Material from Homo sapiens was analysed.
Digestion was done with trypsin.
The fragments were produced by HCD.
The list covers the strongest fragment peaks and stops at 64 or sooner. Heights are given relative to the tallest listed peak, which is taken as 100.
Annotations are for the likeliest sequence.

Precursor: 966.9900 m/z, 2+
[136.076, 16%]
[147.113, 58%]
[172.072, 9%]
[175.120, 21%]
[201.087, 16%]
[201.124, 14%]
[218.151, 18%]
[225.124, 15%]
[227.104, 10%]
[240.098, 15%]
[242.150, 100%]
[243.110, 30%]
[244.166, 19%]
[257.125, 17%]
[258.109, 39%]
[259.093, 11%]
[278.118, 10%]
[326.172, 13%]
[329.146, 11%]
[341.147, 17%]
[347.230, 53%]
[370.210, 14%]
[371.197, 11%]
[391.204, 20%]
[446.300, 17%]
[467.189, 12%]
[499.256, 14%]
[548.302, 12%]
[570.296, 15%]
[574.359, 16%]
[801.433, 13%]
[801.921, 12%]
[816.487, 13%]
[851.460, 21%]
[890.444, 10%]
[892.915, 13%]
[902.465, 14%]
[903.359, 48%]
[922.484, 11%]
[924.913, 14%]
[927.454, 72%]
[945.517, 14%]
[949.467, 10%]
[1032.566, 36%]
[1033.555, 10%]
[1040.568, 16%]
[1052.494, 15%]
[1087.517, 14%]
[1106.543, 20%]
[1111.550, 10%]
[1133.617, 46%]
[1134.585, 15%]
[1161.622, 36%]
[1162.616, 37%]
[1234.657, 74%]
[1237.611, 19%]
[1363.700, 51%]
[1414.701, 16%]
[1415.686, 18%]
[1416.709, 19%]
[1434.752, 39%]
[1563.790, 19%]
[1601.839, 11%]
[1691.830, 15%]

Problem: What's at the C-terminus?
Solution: Lysine (K)

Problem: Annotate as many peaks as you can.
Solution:
* 242.150 = b2
* 1234.657 = y12
* 147.113 = y1
* 347.230 = y3
* 1363.700 = y13
* 1133.617 = y11
* 258.109 = internal QQ(+0.98)
* 1434.752 = y14
* 1032.566 = y10
* 1563.790 = y15
* 1416.709 = y14-18
* 257.125 = internal QQ
* 446.300 = y4
* 201.087 = internal Q(+0.98)A
* 574.359 = y6
* 225.124 = b2-17
* 570.296 = b5
* 1691.830 = y16
* 370.210 = b3
* 201.124 = internal VT
* 499.256 = b4
* 945.517 = y9
* 816.487 = y8
* 259.093 = internal EE
* 329.146 = internal QQ(+0.98)A
* 371.197 = internal ELGA

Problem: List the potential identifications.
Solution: IQQQ(+0.98)AETTSEELGAVTVK (fairly high, 90%); else IQQ(+0.98)QAETTSEELGAVTVK (very low, 10%)
Same sequence; the site is what is uncertain.

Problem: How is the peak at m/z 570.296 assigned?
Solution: m/z 570.296 is due to b5, that is, the first 5 residues (IQQQA), charge 1+.

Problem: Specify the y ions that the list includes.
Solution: y1, y3, y4, y6, y8, y9, y10, y11, y12, y13, y14, y15 and y16.